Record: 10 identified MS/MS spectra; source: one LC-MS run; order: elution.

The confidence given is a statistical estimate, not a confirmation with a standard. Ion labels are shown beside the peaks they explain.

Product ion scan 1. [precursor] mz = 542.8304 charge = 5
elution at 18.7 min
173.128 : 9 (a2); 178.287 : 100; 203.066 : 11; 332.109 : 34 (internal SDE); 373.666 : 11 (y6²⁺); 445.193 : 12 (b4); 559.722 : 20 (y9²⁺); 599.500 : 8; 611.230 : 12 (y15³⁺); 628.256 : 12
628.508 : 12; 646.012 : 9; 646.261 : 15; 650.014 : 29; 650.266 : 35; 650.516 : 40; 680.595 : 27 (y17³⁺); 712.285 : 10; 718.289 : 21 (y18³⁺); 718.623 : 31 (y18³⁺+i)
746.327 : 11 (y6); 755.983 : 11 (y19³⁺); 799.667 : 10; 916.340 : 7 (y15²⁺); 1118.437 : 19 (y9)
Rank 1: ISDEIIAHC[+57.0215]HQC[+57.0215]GAPC[+57.0215]DSHTNC[+57.0215]K [0.90]
Share of listed intensity explained: 44%

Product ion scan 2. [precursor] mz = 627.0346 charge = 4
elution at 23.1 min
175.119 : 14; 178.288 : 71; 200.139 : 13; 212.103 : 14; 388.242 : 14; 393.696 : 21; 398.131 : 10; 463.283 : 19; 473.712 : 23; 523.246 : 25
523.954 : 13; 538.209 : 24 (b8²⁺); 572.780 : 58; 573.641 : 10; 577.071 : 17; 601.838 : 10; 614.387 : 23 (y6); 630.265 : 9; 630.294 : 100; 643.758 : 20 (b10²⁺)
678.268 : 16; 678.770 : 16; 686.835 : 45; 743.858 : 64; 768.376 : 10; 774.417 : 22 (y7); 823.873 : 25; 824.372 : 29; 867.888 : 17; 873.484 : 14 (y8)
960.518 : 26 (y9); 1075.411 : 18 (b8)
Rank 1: KQC[+57.0215]M[+15.9949]HC[+57.0215]VDPNC[+57.0215]VSVC[+57.0215]PVSALK [0.90]
Share of listed intensity explained: 18%

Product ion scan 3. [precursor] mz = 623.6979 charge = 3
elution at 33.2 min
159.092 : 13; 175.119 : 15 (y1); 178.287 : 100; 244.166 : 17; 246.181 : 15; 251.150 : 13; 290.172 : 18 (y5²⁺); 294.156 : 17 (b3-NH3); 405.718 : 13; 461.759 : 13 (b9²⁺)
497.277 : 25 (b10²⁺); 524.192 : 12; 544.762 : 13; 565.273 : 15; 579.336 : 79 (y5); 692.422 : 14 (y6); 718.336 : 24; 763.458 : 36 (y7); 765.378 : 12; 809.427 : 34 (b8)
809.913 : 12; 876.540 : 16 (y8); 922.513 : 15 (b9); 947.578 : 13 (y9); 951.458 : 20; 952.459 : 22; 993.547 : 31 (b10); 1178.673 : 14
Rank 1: RPGALQGEIAIAIPAHVR [0.90]
Share of listed intensity explained: 51%

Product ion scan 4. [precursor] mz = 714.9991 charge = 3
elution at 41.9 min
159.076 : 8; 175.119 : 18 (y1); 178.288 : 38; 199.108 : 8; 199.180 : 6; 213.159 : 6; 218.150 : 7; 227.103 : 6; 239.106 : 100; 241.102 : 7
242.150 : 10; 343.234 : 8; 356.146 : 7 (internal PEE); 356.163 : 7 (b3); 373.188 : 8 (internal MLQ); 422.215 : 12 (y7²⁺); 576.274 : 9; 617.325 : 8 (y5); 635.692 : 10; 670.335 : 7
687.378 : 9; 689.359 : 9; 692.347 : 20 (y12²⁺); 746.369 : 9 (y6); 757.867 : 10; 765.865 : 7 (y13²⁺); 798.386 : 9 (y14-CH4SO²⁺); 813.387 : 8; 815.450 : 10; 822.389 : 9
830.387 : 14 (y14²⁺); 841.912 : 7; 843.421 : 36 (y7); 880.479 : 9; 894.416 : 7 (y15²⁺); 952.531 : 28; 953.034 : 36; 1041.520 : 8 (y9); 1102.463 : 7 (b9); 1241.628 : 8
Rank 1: [-17.0265]-QMLQEM[+15.9949]GREPTPEELAER [0.99]
Share of listed intensity explained: 32%

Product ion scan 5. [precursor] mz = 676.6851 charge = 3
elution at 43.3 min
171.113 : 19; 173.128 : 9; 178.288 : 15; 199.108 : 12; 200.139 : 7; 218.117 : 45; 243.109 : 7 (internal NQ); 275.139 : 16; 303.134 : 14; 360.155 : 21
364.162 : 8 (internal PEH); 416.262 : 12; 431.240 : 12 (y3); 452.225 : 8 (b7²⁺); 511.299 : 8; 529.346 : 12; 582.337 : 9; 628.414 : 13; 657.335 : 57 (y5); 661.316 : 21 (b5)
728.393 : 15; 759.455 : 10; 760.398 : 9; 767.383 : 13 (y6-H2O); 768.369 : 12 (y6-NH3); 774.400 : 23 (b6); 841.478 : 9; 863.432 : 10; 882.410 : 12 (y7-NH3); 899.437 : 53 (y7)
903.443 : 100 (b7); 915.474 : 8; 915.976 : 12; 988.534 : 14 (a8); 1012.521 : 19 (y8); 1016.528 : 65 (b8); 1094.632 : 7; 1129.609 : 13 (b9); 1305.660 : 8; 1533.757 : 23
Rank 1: LREMMLELINQPEHFK [0.90]
Share of listed intensity explained: 57%

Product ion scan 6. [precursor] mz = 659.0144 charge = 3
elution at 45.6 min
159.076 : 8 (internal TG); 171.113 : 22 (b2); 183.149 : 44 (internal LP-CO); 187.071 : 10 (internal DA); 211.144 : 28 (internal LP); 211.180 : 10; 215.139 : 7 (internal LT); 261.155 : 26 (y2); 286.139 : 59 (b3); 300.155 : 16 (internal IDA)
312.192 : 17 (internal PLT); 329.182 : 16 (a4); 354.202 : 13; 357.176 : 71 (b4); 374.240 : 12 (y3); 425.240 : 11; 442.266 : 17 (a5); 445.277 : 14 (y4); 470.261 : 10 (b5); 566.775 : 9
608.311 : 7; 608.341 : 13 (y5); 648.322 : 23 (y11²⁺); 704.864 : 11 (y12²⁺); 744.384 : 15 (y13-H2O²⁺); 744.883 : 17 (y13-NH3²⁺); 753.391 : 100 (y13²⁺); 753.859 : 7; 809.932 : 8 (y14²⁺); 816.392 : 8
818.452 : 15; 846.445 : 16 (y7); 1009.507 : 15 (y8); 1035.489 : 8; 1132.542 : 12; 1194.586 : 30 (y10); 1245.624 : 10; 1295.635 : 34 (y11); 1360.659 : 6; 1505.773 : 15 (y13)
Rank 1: GIDALPLTGQYTHYALNK [0.99]
Share of listed intensity explained: 85%

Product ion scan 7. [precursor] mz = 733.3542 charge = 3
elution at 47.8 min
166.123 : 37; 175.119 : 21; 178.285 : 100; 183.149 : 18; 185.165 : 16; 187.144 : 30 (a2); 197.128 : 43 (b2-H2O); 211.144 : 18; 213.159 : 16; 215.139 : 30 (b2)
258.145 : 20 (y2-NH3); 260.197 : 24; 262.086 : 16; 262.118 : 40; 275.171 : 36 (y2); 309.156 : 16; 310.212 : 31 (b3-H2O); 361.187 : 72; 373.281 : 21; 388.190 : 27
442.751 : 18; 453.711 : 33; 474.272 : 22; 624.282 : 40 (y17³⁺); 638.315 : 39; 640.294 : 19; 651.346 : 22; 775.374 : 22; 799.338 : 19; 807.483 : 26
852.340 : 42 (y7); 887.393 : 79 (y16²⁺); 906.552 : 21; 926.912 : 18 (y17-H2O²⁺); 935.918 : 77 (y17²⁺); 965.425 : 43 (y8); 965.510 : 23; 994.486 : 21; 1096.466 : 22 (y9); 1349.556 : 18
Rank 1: LTLPPGATVDHMLMESDDQK [0.90]
Share of listed intensity explained: 41%

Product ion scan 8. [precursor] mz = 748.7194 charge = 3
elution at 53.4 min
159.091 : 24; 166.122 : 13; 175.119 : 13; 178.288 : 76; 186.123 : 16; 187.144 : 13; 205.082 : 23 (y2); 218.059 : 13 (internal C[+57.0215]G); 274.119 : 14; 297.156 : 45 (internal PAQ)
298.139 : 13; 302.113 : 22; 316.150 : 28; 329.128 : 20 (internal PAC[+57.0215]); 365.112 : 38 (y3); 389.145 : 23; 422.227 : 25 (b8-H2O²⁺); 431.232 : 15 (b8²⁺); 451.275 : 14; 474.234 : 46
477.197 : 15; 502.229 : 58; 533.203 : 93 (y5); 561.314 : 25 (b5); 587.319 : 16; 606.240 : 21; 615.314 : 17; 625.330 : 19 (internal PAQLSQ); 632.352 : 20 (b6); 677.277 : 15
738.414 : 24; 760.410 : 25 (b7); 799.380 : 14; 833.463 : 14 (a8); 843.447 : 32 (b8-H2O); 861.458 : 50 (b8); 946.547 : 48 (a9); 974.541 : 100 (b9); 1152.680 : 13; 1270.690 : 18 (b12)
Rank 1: RAGLYAQTLPAQLSQLPAC[+57.0215]GE [0.90]
Share of listed intensity explained: 55%

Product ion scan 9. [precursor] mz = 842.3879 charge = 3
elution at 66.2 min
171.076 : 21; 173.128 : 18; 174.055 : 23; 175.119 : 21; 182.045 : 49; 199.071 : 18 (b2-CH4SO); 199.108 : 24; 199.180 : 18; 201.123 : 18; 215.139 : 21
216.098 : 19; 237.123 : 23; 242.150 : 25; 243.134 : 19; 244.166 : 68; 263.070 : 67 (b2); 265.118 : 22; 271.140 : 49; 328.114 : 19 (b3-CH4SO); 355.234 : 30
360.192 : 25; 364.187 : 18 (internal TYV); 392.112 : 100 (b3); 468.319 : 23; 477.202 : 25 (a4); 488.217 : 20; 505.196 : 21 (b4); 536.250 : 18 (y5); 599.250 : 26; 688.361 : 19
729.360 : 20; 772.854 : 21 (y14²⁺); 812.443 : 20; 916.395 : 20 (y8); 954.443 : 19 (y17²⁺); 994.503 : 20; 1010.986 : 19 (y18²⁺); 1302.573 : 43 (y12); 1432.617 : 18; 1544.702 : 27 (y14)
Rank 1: DM[+15.9949]EILTYVLEGTVEHQDSMGNK [0.90]
Share of listed intensity explained: 40%

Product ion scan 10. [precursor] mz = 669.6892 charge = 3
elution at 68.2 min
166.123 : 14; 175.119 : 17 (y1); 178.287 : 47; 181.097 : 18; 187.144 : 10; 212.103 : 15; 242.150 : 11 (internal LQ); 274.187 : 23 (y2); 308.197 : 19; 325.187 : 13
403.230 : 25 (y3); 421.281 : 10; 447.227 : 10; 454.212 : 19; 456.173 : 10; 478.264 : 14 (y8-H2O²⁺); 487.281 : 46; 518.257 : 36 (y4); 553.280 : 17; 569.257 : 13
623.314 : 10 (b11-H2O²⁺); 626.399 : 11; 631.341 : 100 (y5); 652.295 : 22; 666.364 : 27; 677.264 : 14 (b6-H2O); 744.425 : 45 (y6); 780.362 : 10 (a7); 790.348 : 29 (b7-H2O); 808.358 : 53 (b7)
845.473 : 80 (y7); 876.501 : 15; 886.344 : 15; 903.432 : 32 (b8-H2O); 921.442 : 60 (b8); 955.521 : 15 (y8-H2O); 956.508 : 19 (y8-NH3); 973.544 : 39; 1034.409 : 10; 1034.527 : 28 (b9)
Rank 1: EQQHDGLLLQTILDEVR [0.99]
Share of listed intensity explained: 61%

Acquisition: The sample is from Escherichia coli. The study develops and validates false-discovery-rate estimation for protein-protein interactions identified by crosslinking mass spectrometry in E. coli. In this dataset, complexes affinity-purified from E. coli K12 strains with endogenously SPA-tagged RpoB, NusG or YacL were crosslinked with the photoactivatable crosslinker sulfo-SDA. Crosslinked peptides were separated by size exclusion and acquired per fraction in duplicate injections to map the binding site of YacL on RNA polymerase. Sample details: run type: fraction series; strain: K12; material: affinity pull-down eluate from cell lysate; genotype: SPA-tagged yacL; treatment: anti-FLAG pull-down, bait YacL; extract: sulfo-SDA crosslinked tryptic peptides, peptide size exclusion fraction; fraction: SEC fraction 08. The peptides come from proteins digested with trypsin. Note that the instrument was Orbitrap Fusion Lumos.